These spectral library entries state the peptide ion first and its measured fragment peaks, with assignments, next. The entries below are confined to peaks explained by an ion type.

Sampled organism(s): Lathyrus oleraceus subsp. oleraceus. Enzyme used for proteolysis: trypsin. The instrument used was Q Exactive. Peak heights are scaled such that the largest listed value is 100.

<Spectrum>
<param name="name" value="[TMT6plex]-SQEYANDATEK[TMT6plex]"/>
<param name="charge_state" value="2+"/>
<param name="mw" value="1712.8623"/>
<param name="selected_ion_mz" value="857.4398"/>
<productMz>136.076 230.170 289.207 317.202 376.275 417.266 427.252 445.261 505.318 546.309 574.303 606.366 677.403 709.370 737.367 780.413 792.431 808.404 889.452 906.476 922.447 977.508 1037.473 1108.516 1140.578 1713.871</productMz>
<RelativeIntensity>4.3 100.0 10.6 27.1 37.0 14.2 3.6 25.7 19.1 30.2 60.9 15.5 38.1 18.6 29.0 4.2 9.9 16.3 3.9 10.0 16.2 11.4 40.9 6.1 8.3 46.3</RelativeIntensity>
<ann>"immonium Y" "whole tag" "a1" "b1" "y1" "a2" "b2-H2O" "b2" "y2" "a3" "b3" "y3" "y4" "a4" "b4" "a5" "y5" "b5" "y6-NH3" "y6" "b6" "y7" "b7" "b8" "y8" "p"</ann>
</Spectrum>
Conf.: confident